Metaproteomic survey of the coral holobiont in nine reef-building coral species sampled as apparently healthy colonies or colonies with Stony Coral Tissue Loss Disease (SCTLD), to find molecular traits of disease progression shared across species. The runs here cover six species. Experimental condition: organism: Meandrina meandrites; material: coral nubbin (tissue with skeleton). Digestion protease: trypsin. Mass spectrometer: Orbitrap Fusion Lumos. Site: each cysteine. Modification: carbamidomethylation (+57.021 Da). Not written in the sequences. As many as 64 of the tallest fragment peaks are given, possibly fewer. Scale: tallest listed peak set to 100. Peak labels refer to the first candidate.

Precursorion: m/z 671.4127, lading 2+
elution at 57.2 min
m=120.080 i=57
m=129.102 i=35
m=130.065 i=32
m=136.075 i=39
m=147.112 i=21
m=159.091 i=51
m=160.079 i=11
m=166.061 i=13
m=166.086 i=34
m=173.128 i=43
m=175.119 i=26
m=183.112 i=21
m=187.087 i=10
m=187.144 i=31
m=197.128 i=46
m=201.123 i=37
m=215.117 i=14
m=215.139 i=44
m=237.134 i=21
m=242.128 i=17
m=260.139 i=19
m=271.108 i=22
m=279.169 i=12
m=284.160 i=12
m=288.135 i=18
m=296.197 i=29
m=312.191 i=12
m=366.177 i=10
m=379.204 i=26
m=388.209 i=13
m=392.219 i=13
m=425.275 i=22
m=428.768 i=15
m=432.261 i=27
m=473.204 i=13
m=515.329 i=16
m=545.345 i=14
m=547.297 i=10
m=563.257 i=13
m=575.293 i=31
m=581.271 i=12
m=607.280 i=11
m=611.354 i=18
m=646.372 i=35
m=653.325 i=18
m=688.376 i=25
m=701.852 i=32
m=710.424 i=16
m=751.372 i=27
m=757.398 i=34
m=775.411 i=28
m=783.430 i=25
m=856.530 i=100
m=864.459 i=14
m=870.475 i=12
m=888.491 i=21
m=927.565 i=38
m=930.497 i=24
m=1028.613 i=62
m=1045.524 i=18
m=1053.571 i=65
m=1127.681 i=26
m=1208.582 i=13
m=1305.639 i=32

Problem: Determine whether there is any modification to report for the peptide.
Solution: No, there is none to report.

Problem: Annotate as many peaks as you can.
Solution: y1 +K (147.112), y3 +WV (432.261), y4 +L (545.345), y7 +PTL (856.530), y7++ (428.768), y8 +A (927.565), y9 +T (1028.613), y10 +V (1127.681), b2 +LT (215.139), y1-H2O (129.102), b2-H2O (197.128), b3-H2O (296.197), a2 (187.144), int. PTL (312.191), int. PTLL (425.275), int. PTLLW (611.354), int. PTLLWV (710.424), immonium W (159.091)

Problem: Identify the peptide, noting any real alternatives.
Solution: LTVTAPTLLWVK (confident, 99%)

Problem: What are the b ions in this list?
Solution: b2.

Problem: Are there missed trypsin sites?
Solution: Count: 0.

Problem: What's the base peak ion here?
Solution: m/z 856.530 is y7: the last 7 residues (PTLLWVK), charge 1+.